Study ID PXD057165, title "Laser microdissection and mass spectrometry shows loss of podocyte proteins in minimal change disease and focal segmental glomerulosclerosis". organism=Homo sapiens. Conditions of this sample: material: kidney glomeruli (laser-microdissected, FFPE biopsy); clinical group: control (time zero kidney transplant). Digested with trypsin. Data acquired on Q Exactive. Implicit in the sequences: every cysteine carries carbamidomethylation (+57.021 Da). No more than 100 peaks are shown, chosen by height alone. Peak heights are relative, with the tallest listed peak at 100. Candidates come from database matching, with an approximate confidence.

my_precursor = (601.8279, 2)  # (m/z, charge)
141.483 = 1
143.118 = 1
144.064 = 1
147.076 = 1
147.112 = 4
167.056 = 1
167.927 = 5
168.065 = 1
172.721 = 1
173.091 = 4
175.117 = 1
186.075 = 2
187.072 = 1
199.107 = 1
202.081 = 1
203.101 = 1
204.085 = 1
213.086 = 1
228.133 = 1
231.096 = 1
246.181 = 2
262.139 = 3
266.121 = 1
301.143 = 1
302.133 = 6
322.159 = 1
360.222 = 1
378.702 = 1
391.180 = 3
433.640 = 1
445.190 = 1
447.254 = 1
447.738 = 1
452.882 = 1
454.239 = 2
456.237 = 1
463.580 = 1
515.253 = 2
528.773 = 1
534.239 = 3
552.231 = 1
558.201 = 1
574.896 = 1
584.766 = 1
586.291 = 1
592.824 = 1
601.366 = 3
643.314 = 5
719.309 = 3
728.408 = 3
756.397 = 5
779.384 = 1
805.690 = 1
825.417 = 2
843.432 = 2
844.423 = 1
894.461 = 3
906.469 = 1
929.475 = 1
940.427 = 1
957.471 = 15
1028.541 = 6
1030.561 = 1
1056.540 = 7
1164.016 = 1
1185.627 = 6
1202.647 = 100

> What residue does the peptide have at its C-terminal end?
Lysine, symbol K.

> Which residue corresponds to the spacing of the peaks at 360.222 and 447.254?
A gap of 87.032 fits serine (S), residue mass 87.032.

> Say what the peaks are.
147.112 y1 | 246.181 y2 | 322.159 b5(2+) | 360.222 y3 | 378.702 b6(2+) | 447.254 y4 | 515.253 b4 | 528.773 b9(2+) | 592.824 parent-18(2+) | 643.314 b5 | 756.397 b6 | 825.417 b7-18 | 843.432 b7 | 929.475 a8 | 957.471 b8 | 1028.541 y9-18 | 1056.540 b9 | 1202.647 parent

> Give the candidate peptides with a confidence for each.
- RTQEQISNVK 0.99